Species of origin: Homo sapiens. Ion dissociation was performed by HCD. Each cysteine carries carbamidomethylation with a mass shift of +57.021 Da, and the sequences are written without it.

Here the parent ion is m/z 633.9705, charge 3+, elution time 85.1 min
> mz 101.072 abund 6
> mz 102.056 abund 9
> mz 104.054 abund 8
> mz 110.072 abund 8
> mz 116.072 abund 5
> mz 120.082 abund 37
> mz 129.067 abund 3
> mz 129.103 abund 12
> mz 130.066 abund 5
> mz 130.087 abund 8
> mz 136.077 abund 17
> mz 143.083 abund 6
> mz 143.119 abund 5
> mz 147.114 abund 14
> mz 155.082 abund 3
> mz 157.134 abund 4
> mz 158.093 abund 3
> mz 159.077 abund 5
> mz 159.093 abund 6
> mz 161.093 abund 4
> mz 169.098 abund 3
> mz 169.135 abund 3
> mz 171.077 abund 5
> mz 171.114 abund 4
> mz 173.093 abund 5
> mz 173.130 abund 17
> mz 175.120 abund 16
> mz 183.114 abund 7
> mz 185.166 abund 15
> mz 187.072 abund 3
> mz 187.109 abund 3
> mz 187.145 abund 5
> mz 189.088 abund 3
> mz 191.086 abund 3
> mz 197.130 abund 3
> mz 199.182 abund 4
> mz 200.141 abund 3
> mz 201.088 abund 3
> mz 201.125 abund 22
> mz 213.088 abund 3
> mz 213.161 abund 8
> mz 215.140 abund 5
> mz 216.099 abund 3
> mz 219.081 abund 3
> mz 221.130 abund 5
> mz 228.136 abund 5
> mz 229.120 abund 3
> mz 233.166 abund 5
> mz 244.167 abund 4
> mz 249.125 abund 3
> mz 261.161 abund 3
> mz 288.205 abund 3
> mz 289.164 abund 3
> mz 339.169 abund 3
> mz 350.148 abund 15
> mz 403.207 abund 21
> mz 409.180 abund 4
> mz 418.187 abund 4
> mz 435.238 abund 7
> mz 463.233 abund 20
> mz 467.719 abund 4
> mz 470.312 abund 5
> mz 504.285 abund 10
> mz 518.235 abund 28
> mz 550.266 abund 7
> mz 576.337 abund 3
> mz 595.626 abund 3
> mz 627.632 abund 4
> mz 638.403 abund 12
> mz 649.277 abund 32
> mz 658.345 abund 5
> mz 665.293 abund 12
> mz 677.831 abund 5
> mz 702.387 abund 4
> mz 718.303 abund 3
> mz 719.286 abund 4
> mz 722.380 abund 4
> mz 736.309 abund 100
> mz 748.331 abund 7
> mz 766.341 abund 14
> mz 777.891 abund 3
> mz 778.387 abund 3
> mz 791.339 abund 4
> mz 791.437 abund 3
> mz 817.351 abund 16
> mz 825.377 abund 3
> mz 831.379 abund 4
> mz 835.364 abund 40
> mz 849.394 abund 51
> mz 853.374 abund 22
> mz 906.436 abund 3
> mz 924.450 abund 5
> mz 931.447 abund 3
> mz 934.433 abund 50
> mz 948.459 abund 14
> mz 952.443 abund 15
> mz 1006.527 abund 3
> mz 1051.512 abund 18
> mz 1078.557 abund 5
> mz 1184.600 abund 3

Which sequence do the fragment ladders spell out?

Neutral mass 1898.890 Da (precursor m/z 633.9705, 3+).

y series from the C-terminal end, starting value H2O + H+ (19.018):
y1 175.120: +156.102 = R
y2 289.164: +114.044 = N
y3 403.207: +114.043 = N
y4 518.235: +115.028 = D
y5 649.277: +131.042 = M
y6 736.309: +87.032 = S
y7 849.394: +113.085 = L/I
y8 948.459: +99.065 = V
From the last y ion to the whole peptide (MH+): 951.44 = an unresolved gap

With a proton (1.007) as the starting point, the b ladder from the N-terminus reads:
b2 213.088: +212.081 = tentatively D + P, order unknown
b3 350.148: +137.060 = H
b4 463.233: +113.085 = L/I
b5 550.266: +87.033 = S
b6 665.293: +115.027 = D
b7 766.341: +101.048 = T
b8 853.374: +87.033 = S
b9 952.443: +99.069 = V
b10 1051.512: +99.069 = V

Sequence with mass gaps: [212.081 Da]HLSDTSVVLSMDNNR. Each L may be isoleucine.

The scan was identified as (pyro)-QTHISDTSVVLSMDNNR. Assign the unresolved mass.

(pyro)-QT accounts for the 212.081 gap (calc. 212.080).
Whole peptide: calculated 1898.879 Da, measured 1898.890.

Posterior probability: 0.99
Assignments:
y6: 736.309
y7: 849.394
b9-18: 934.433
b8-18: 835.364
y5: 649.277
y4: 518.235
int IS: 201.125
b8: 853.374
y3: 403.207
b4: 463.233
b10: 1051.512
int IS-28: 173.130
y1: 175.120
int VL-28: 185.166
b3: 350.148
b9: 952.443
b7: 766.341
y8: 948.459
b6: 665.293
int VL: 213.161
imm H: 110.072
imm M: 104.054
b7-18: 748.331
a4: 435.238
int IS-18: 183.114
b5: 550.266
imm Q: 101.072
a9: 924.450
int TS-18: 171.077
b9-18(2+): 467.719
b8-18(2+): 418.187
y6-17: 719.286
y7-18: 831.379
int TS-28: 161.093
int TS: 189.088
int SM-28: 191.086
int SV: 187.109
b2: 213.088
y2: 289.164
y1-17: 158.093
a8: 825.377
y6-18: 718.303
int SV-18: 169.098
int SM: 219.081